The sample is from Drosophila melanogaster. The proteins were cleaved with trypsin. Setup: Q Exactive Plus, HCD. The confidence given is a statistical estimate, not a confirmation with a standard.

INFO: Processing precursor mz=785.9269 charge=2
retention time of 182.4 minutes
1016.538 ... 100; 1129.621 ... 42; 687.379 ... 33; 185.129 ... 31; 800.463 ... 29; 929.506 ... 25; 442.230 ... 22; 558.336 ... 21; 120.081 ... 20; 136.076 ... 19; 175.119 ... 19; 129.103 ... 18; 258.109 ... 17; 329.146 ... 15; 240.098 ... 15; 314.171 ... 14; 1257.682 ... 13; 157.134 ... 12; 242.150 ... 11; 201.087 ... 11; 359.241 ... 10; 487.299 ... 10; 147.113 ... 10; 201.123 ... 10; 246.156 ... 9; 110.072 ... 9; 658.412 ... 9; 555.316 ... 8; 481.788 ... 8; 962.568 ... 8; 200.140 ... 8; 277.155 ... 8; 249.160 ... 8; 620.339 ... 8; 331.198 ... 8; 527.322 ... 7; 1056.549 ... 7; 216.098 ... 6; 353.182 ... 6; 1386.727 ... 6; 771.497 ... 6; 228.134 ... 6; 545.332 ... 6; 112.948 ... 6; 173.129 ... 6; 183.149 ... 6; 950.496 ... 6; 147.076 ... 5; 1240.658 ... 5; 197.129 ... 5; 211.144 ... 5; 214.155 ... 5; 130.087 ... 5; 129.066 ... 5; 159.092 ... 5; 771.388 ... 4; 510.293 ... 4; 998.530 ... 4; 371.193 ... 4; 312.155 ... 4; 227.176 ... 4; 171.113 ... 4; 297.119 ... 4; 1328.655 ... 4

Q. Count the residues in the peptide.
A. The peptide has 14 residues.

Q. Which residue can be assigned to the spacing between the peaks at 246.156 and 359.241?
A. Taking the difference yields 113.085, in agreement with leucine or isoleucine (L/I), residue mass 113.084.

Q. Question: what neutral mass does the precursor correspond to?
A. Multiplying (m/z − 1.00728) by 2 gives a neutral mass of 1569.839 Da.

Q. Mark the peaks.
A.
ion	m/z
y1 +R	175.12
y2 +A	246.16
y3 +L	359.24
y4 +Q	487.30
y5 +A	558.34
y6 +Q(+0.98)	687.38
y7 +L	800.46
y8 +E	929.51
y9 +S	1016.54
y10 +L	1129.62
y11 +Q	1257.68
y12 +E	1386.73
b2 +LA	185.13
b3 +E	314.17
b4 +Q	442.23
b5 +L	555.32
b7 +SE	771.39
y9-H2O	998.53
y11-NH3	1240.66
y11-H2O^2+	620.34
a2	157.13
a5	527.32
int(LS-CO)	173.13
int(AE)	201.09
int(LS)	201.12
int(QL-CO)	214.16
int(EQ-H2O)	240.10
int(QL)	242.15
int(EQ)	258.11
int(AEQ)	329.15
int(EQL-H2O)	353.18
int(EQL)	371.19

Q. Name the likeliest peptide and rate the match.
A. LAEQLSELQ(+0.98)AQLAR [99%]

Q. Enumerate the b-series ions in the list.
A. b2, b3, b4, b5 and b7.

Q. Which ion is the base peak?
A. That's y9 at m/z 1016.538, in other words the last 9 residues (SELQAQLAR), charge 1+.

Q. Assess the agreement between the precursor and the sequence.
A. That is an error of +1.9 ppm, since the calculated m/z is 785.9254.